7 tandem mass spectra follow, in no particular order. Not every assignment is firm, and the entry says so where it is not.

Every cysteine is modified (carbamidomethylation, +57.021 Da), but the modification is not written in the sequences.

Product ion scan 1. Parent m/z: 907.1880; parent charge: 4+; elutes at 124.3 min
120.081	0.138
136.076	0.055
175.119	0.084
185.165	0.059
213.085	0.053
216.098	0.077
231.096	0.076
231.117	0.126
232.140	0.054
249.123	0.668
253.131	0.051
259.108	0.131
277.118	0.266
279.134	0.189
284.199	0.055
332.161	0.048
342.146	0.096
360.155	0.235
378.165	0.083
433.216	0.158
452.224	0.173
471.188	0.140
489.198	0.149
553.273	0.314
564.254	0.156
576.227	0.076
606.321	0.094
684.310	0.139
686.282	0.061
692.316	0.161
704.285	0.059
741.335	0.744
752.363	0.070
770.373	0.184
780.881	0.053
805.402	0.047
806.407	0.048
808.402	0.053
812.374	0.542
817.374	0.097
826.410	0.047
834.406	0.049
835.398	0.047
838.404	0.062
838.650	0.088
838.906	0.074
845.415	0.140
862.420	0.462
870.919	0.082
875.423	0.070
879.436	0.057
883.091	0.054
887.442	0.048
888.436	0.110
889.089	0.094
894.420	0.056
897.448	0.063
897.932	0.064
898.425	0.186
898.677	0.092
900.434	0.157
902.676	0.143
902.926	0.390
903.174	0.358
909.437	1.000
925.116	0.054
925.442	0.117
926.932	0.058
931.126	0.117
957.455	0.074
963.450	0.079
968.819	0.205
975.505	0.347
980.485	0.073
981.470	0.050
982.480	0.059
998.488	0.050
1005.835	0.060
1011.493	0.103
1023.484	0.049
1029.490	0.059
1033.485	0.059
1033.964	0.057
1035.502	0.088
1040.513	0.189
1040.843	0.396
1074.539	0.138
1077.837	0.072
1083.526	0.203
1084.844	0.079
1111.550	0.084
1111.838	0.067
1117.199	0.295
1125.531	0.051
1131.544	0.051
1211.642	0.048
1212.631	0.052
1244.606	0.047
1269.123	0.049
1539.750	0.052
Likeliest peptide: EFTESQLQEGKHVIGLQMGSN(+0.98)RGASQAGMTGYGR
Reliability: very low, 30%
Other contenders: EFTESQLQEGKHVIGLQ(+0.98)MGSNRGASQAGMTGYGR - very low, 20%; EFTESQLQEGKHVIGLQMGSNRGASQAGMTGYGR with an M+1 precursor - very low, 15%; EFTESQLQEGKHVIGLQMGSNRGASQ(+0.98)AGMTGYGR - very low, 15%
Matched peaks (first sequence):
- 175.119: y1
- 232.140: y2
- 452.224: y4
- 553.273: y5
- 684.310: y6
- 741.335: y7
- 812.374: y8
- 826.410: y24^3
- 845.415: y25^3
- 888.436: y26^3
- 931.126: y27^3
- 968.819: y28^3
- 1011.493: y29^3
- 1040.513: y30^3
- 1083.526: y31^3
- 1117.199: y32^3
- 277.118: b2
- 378.165: b3
- 835.398: b7
- 963.450: b8
- 981.470: b28^3
- 1077.837: b31^3
- 259.108: b2-H2O
- 360.155: b3-H2O
- 489.198: b4-H2O
- 576.227: b5-H2O
- 704.285: b6-H2O
- 817.374: b7-H2O
- 805.402: b14-NH3^2
- 249.123: a2
- 902.676: prec-H2O^4
- 902.926: prec-NH3^4
- 213.085: TE-H2O internal
- 216.098: SQ internal
- 231.096: TE internal
- 284.199: IGL internal
- 120.081: immonium F
- 136.076: immonium Y
- 903.174: prec-NH3^4 isotope
- 1040.843: y30^3 isotope

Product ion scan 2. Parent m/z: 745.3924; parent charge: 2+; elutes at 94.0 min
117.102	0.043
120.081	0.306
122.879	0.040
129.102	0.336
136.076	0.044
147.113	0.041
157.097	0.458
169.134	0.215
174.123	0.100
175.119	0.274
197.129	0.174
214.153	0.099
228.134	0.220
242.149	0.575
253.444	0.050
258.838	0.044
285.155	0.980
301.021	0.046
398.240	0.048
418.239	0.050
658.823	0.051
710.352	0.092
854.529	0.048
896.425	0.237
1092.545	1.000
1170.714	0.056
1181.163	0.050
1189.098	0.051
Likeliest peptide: (+43.01)-LQLPVWEYKDR
Reliability: very high, 99%
Modified residues: carbamylation on the N-terminus; Order taken from the database: P4-V5, E7-Y8, K9-D10
Matched peaks:
- 175.119: y1
- 418.239: y3
- 710.352: y5
- 896.425: y6
- 1092.545: y8
- 157.097: b1
- 285.155: b2
- 398.240: b3
- 129.102: a1
- 169.134: PV-CO internal
- 197.129: PV internal
- 214.153: QL-CO internal
- 242.149: QL internal
- 136.076: immonium Y

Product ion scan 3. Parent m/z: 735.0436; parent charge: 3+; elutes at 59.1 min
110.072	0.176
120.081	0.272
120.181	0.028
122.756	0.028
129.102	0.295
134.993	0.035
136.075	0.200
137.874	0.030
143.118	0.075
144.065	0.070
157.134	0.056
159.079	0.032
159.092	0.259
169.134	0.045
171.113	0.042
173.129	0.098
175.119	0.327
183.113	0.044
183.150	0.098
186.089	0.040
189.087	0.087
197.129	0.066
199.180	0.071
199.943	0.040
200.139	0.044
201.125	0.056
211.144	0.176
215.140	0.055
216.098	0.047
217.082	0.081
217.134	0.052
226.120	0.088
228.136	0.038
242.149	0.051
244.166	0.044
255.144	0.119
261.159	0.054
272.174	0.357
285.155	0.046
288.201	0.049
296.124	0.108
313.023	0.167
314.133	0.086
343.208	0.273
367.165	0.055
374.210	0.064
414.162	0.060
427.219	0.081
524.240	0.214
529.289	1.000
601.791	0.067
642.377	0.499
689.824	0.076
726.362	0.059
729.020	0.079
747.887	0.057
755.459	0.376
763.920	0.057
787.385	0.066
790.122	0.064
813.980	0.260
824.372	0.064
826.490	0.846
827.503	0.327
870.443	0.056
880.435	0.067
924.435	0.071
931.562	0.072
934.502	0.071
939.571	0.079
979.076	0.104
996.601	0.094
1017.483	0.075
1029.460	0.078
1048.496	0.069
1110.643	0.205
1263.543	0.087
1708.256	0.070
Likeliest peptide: DTPLYTDNTANGIALLWAPR with an M+1 precursor
Reliability: moderate, 80%
Other contenders: DTPLYTDN(+0.98)TANGIALLWAPR - very low, 10%
Deamidation and a 13C precursor both add about 1 Da.
Matched peaks (first sequence):
- 175.119: y1
- 272.174: y2
- 343.208: y3
- 529.289: y4
- 642.377: y5
- 755.459: y6
- 826.490: y7
- 939.571: y8
- 996.601: y9
- 1110.643: y10
- 217.082: b2
- 314.133: b3
- 427.219: b4
- 1263.543: b12
- 255.144: y2-NH3
- 747.887: y14-NH3^2
- 296.124: b3-H2O
- 189.087: a2
- 143.118: GI-CO internal
- 171.113: GI internal
- 183.150: PL-CO internal
- 186.089: AN internal
- 211.144: PL internal
- 216.098: NT internal
- 242.149: GIA internal
- 285.155: NGI internal
- 374.210: PLY internal
- 136.075: immonium Y
- 159.092: immonium W

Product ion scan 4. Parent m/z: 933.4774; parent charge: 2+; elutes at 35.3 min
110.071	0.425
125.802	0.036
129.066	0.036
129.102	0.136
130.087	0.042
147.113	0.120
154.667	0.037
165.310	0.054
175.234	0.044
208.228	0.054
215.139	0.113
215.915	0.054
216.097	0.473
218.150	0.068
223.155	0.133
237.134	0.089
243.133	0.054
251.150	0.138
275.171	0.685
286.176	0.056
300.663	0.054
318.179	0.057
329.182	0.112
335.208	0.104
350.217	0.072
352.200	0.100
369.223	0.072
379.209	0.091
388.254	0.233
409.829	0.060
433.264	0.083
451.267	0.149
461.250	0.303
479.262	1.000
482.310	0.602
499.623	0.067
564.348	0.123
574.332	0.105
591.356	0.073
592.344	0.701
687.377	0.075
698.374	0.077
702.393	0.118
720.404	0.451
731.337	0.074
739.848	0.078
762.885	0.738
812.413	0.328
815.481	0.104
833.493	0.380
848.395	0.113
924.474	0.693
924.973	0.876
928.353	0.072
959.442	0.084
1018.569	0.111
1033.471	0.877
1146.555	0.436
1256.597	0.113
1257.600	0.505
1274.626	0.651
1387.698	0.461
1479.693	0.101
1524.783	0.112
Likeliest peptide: EIVHIQIGQCGN(+0.98)QIGAK
Reliability: low, 50%
Other contenders: EIVHIQIGQCGNQ(+0.98)IGAK - low, 45%; EIVHIQIGQ(+0.98)CGNQIGAK - very low, 5%
The peaks do not settle the modification site.
Matched peaks (first sequence):
- 147.113: y1
- 218.150: y2
- 275.171: y3
- 388.254: y4
- 848.395: y8
- 1033.471: y10
- 1146.555: y11
- 1274.626: y12
- 1387.698: y13
- 762.885: y14^2
- 812.413: y15^2
- 243.133: b2
- 479.262: b4
- 592.344: b5
- 720.404: b6
- 833.493: b7
- 1018.569: b9
- 739.848: b13^2
- 129.102: y1-H2O
- 130.087: y1-NH3
- 1257.600: y12-NH3
- 461.250: b4-H2O
- 574.332: b5-H2O
- 702.393: b6-H2O
- 815.481: b7-H2O
- 731.337: b13-NH3^2
- 215.139: a2
- 451.267: a4
- 564.348: a5
- 924.474: prec-H2O^2
- 924.973: prec-NH3^2
- 129.066: GA internal
- 223.155: HI-CO internal
- 237.134: VH internal
- 251.150: HI internal
- 350.217: IVH internal
- 379.209: HIQ internal
- 110.071: immonium H

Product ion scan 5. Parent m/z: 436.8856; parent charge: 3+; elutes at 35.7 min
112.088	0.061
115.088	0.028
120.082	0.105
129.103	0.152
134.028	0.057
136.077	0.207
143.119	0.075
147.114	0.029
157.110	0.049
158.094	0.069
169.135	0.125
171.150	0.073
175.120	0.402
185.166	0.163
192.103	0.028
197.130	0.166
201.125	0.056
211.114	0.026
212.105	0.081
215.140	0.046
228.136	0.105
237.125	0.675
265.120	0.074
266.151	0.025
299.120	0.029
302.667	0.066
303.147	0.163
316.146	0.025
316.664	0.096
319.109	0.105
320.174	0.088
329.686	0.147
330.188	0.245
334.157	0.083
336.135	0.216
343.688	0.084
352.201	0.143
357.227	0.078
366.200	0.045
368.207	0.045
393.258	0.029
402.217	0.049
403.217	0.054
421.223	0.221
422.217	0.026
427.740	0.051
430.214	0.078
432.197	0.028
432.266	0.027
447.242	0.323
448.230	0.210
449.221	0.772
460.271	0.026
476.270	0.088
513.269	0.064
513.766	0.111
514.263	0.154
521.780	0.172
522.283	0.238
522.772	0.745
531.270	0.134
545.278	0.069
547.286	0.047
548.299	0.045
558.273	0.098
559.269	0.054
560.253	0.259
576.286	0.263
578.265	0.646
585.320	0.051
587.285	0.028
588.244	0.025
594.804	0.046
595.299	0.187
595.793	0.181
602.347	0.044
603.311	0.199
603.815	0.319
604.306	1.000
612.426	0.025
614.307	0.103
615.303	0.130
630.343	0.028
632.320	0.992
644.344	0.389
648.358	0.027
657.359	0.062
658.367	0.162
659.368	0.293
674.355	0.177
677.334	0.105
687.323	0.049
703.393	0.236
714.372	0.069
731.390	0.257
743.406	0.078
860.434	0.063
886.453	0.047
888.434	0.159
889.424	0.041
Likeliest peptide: TYRPNVELCR with an M+1 precursor
Reliability: high, 85%
Modified residues: only the fixed ones; Order taken from the database: P4-N5, L8-C9
Matched peaks:
- 175.120: y1
- 522.283: y8^2
- 603.815: y9^2
- 265.120: b2
- 421.223: b3
- 211.114: b3^2
- 632.320: b5
- 316.664: b5^2
- 731.390: b6
- 366.200: b6^2
- 860.434: b7
- 157.110: y1-H2O
- 158.094: y1-NH3
- 559.269: y4-H2O
- 560.253: y4-NH3
- 513.269: y8-H2O^2
- 513.766: y8-NH3^2
- 594.804: y9-H2O^2
- 595.299: y9-NH3^2
- 403.217: b3-H2O
- 614.307: b5-H2O
- 714.372: b6-NH3
- 558.273: b9-H2O^2
- 237.125: a2
- 703.393: a6
- 368.207: RPN internal
- 531.270: YRPN internal
- 112.088: immonium R-NH3
- 136.077: immonium Y
- 514.263: y8-NH3^2 isotope

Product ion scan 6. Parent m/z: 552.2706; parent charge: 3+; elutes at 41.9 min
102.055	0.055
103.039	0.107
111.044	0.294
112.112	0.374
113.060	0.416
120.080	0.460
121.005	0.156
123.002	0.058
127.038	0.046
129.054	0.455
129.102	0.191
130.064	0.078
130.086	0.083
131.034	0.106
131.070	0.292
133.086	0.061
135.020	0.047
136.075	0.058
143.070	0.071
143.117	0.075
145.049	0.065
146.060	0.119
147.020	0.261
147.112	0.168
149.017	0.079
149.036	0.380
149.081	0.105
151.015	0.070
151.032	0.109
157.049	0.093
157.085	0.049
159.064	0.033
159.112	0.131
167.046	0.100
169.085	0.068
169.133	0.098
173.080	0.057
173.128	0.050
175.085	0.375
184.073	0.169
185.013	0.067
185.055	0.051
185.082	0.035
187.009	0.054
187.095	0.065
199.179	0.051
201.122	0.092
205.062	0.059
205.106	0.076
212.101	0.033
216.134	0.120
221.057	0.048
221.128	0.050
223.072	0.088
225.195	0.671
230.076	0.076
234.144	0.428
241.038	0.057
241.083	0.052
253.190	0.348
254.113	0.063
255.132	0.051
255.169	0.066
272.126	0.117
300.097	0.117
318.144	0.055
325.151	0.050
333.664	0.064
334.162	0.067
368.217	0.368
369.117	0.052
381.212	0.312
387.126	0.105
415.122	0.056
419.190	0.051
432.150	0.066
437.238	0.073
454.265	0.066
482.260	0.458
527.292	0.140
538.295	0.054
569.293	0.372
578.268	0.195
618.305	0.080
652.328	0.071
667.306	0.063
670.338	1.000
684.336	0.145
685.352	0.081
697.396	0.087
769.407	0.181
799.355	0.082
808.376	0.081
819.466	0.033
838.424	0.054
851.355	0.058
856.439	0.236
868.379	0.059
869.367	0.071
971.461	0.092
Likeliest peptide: (+42.01)-LLDNWDSVTSTFSK
Reliability: very high, 99%
Modified residues: acetylation on the N-terminus; Order taken from the database: L1-W5
Matched peaks:
- 147.112: y1
- 234.144: y2
- 381.212: y3
- 482.260: y4
- 569.293: y5
- 670.338: y6
- 769.407: y7
- 856.439: y8
- 971.461: y9
- 684.336: b5
- 799.355: b6
- 129.102: y1-H2O
- 130.086: y1-NH3
- 216.134: y2-H2O
- 652.328: y6-H2O
- 838.424: y8-H2O
- 667.306: b5-NH3
- 868.379: b7-H2O
- 869.367: b7-NH3
- 120.080: immonium F

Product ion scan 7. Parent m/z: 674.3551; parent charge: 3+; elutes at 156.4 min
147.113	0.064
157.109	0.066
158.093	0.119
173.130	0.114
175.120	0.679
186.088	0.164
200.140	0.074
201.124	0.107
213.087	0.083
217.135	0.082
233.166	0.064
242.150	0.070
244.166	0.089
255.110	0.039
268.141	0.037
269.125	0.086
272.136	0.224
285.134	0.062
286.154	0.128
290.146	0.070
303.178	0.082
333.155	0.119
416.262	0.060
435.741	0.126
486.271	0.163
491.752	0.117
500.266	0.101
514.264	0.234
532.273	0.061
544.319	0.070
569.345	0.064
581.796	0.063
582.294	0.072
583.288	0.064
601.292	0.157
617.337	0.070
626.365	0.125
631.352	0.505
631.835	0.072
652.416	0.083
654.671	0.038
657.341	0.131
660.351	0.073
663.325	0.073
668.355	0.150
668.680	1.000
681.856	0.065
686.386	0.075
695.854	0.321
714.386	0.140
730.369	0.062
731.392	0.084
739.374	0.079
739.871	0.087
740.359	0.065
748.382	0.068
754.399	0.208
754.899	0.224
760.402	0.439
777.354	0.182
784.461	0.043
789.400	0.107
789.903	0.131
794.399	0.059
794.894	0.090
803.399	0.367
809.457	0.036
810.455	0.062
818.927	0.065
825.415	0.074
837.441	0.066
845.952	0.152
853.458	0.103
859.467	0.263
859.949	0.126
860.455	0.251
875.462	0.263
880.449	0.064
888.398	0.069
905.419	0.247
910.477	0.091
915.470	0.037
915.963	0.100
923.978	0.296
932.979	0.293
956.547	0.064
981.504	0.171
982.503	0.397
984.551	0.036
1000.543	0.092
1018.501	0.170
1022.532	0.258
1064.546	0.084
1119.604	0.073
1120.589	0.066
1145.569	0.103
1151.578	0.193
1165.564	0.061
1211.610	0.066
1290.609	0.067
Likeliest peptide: RDLESLREYVESQLQR
Reliability: very high, 99%
Modified residues: none; Order taken from the database: none
Matched peaks:
- 175.120: y1
- 303.178: y2
- 416.262: y3
- 544.319: y4
- 631.352: y5
- 760.402: y6
- 859.467: y7
- 1022.532: y8
- 1151.578: y9
- 754.399: y12^2
- 818.927: y13^2
- 875.462: y14^2
- 932.979: y15^2
- 272.136: b2
- 514.264: b4
- 601.292: b5
- 714.386: b6
- 435.741: b7^2
- 500.266: b8^2
- 581.796: b9^2
- 695.854: b11^2
- 739.374: b12^2
- 803.399: b13^2
- 859.949: b14^2
- 923.978: b15^2
- 157.109: y1-H2O
- 158.093: y1-NH3
- 286.154: y2-NH3
- 255.110: b2-NH3
- 583.288: b5-H2O
- 853.458: b7-NH3
- 981.504: b8-H2O
- 982.503: b8-NH3
- 491.752: b8-NH3^2
- 1145.569: b9-NH3
- 730.369: b12-H2O^2
- 794.399: b13-H2O^2
- 794.894: b13-NH3^2
- 915.470: b15-NH3^2
- 486.271: a4
- 686.386: a6
- 668.355: prec-H2O^3
- 668.680: prec-NH3^3
- 173.130: SL-CO internal
- 201.124: SL internal
- 242.150: QL internal
- 582.294: b9^2 isotope
- 739.871: b12^2 isotope
- 754.899: y12^2 isotope
- 860.455: b14^2 isotope

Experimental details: Biological source: Homo sapiens. Protease for the digest: trypsin. Note that fragmentation was by HCD.